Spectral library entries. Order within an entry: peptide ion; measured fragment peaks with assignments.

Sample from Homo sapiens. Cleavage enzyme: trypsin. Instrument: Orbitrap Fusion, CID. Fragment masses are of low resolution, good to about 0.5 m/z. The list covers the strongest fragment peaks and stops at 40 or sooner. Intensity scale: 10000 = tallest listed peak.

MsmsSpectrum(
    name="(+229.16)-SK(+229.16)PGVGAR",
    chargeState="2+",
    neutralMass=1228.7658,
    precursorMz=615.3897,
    peaks=[(606.7, 10000, "p-H2O++"), (585.6, 8970), (537.5, 6606), (1073.7, 4924), (597.3, 4912), (1072.7, 4268), (607.4, 4253), (1075.7, 3357), (556.3, 2998, "y6"), (1074.7, 2937), (594.7, 2908), (1071.8, 2896), (528.4, 2798, "b7++"), (596.0, 2357), (598.1, 2180), (1076.7, 2111), (1056.8, 2094), (536.6, 2020), (674.5, 1785, "b2"), (1055.7, 1636, "b7"), (538.5, 1621), (464.6, 1595, "b5++"), (557.3, 1564), (600.7, 1560), (605.7, 1189), (493.1, 1100, "b6++"), (593.0, 1096), (1000.7, 1068), (646.5, 1023, "a2"), (571.3, 1019), (602.9, 1011), (230.1, 945, "y5++"), (529.5, 870), (519.1, 815), (566.9, 775), (1001.8, 706), (675.4, 687, "b2 13C"), (580.6, 667), (1057.7, 667), (592.1, 629)]
)
How sure: very high